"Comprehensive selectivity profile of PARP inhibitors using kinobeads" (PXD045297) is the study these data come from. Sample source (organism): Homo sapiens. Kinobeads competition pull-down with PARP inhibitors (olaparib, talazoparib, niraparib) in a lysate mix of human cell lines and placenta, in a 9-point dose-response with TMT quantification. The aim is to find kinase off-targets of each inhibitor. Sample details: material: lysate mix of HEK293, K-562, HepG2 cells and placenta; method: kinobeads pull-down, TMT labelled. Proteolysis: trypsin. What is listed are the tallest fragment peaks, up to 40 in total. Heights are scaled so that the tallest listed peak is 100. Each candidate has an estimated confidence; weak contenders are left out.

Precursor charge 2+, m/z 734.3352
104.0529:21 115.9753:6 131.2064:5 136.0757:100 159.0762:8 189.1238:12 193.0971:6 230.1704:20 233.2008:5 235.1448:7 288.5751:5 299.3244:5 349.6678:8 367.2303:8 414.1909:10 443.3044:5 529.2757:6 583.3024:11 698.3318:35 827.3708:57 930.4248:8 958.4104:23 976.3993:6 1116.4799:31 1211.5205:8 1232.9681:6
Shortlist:
1. [+229.1629]-HTDDEMTGYVA - firm, 99%
Molecular formula: C59[13C]4H95N14[15N]O23S
Precursor error: +0.5 ppm
Cleavages seen: 7 of 10
From protein: Mitogen-activated protein kinase 14 (MAPK14, Q16539)
Residues: 174-184
Measured neutral mass: 1466.656 Da
Residues the ladder does not order: T2-D3, T7-G8, V10-A11
What each peak is:
136.0757  imm Y
827.3708  b5
698.3318  b4
1116.4799  b8
958.4104  b6
104.0529  imm M
230.1704  intact tag
189.1238  y2
583.3024  b3
414.1909  b5^2
930.4248  a6
159.0762  int TG
367.2303  b1